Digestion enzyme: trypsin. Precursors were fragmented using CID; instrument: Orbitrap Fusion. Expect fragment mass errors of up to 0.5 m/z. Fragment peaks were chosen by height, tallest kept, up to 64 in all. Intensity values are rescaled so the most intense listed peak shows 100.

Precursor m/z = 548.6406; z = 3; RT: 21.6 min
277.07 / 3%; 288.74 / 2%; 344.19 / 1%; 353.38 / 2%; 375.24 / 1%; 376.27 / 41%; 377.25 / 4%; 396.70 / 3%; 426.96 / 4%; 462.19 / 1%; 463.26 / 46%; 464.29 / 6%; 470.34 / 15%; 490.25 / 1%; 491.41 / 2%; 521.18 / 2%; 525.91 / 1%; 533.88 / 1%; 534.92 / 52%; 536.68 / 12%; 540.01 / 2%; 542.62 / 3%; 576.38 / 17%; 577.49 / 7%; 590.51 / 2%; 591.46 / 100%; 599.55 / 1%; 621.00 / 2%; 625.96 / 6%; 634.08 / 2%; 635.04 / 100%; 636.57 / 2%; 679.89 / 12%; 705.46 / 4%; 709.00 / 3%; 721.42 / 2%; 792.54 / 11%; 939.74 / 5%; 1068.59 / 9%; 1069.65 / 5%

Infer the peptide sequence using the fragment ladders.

With m/z 548.6406 and charge 3+, the precursor has a neutral mass of 1642.900 Da.

We read the y series from the C-terminus, starting from water plus a proton (19.018):
y1 376.27: +357.25 = K(+229.16)
y2 463.26: +86.99 = S
y3 576.38: +113.12 = L/I
y4 705.46: +129.08 = E
From the last y ion up to MH+: 938.45 = an unresolved gap

Start at 1.007 (a proton) and follow the b series from the N-terminus:
b 721.42: +720.41 = an unresolved gap
b 792.54: +71.12 = A
b 1068.59: +276.05 = maybe E + F, or E + M(+15.99), or L/I + Y; order not shown
Step from the final b ion to the whole peptide (MH+ - H2O): 557.31 = an unresolved gap

The complement of y 705.46 lies 146.91 from b 792.54: F

The steps fix <720.41>AFELSK[TMT6plex], where a mass stands for residues that they leave open. L = Leu or Ile.

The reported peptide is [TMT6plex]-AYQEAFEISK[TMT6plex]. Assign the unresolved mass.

720.41: [TMT6plex]-AYQE, 720.365 by calculation
Its calculated mass is 1642.897 Da, and the precursor gives 1642.900.

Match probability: 99%
Assigned peaks:
- 376.27: y1
- 377.25: y1 13C
- 396.70: b5++
- 426.96: y5++
- 463.26: y2
- 470.34: b6++
- 534.92: b7++
- 542.62: precursor-H2O+++
- 576.38: y3
- 577.49: y3 13C
- 591.46: b8++
- 625.96: b9-H2O++
- 635.04: b9++
- 705.46: y4
- 721.42: b4
- 792.54: b5
- 1068.59: b7
- 1069.65: b7 13C